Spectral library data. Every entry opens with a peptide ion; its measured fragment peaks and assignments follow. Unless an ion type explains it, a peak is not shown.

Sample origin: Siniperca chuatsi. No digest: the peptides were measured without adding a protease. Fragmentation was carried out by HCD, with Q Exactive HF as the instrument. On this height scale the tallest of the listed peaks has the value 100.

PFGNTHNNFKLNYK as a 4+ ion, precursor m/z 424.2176
110.0716 <21>(imm H) 120.0810 <100>(imm F) 129.1024 <69>(y1-H2O) 130.0865 <13>(y1-NH3) 136.0758 <49>(imm Y) 147.1129 <14>(y1) 172.0718 <3>(int GN) 177.1018 <7>(int FG-CO) 205.0971 <7>(int FG) 217.1335 <27>(a2)
228.1341 <7>(int LN) 229.0928 <4>(int NN) 239.1135 <4>(int TH) 245.1282 <7>(b2) 252.1092 <3>(int HN) 302.1500 <3>(b3) 310.1757 <15>(y2) 384.6768 <5>(b7^2) 407.1903 <5>(y3-NH3) 416.1908 <4>(b4)
426.8898 <3>(y10^3) 441.6971 <7>(b8^2) 483.9090 <3>(y12^3) 520.7800 <3>(y8^2) 532.9346 <4>(y13^3) 533.2689 <5>(y13^3+i) 537.3029 <19>(y4) 589.3112 <9>(y9^2) 639.8325 <5>(y10^2) 665.3972 <7>(y5)
696.8544 <3>(y11^2) 716.8535 <7>(y12-NH3^2) 725.3647 <12>(y12^2) 1040.5419 <4>(y8)
Estimated confidence: 0.99